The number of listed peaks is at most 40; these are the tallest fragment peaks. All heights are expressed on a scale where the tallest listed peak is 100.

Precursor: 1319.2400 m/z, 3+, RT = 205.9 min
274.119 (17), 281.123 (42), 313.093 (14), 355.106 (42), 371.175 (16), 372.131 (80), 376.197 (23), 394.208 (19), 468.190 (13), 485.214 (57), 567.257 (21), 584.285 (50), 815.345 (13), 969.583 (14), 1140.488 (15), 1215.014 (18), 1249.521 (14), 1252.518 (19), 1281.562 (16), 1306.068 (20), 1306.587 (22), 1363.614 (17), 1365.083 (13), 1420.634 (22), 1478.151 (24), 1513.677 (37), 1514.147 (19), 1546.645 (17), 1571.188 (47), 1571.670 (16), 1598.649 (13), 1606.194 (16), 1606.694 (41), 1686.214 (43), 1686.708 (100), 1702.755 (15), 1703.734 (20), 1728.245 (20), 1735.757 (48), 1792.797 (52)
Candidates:
  NPC[Carbamidomethyl]IVC[Carbamidomethyl]ADADLDLAVEC[Carbamidomethyl]AHQ[Deamidated]GVFFNQGQC[Carbamidomethyl]C[Carbamidomethyl]TAASR - 55%
  NPC[Carbamidomethyl]IVC[Carbamidomethyl]ADADLDLAVEC[Carbamidomethyl]AHQGVFFNQGQC[Carbamidomethyl]C[Carbamidomethyl]TAASR via the M+1 peak - 35%
Source protein: Retinaldehyde dehydrogenase 3 (ALDH1A3, P47895) | Protein positions: 285-319 | Protein's organism: Homo sapiens | Measured neutral mass: 3954.698 Da
Interpreted peaks for the first candidate: {"y11+": 1252.518, "y13+": 1546.645, "y15+": 1702.755, "y23++": 1306.587, "y25++": 1420.634, "y26++": 1478.151, "y27++": 1513.677, "y28++": 1571.188, "y29++": 1606.694, "y30++": 1686.708, "y32++": 1792.797, "b3+": 372.131, "b4+": 485.214, "b5+": 584.285, "b7+": 815.345, "b3-NH3+": 355.106, "b4-NH3+": 468.190, "b5-NH3+": 567.257, "int(PC[Carbamidomethyl]I)": 371.175}

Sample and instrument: Sample origin: Homo sapiens. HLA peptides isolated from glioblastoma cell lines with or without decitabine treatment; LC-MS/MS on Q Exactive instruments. Fragmentation = HCD.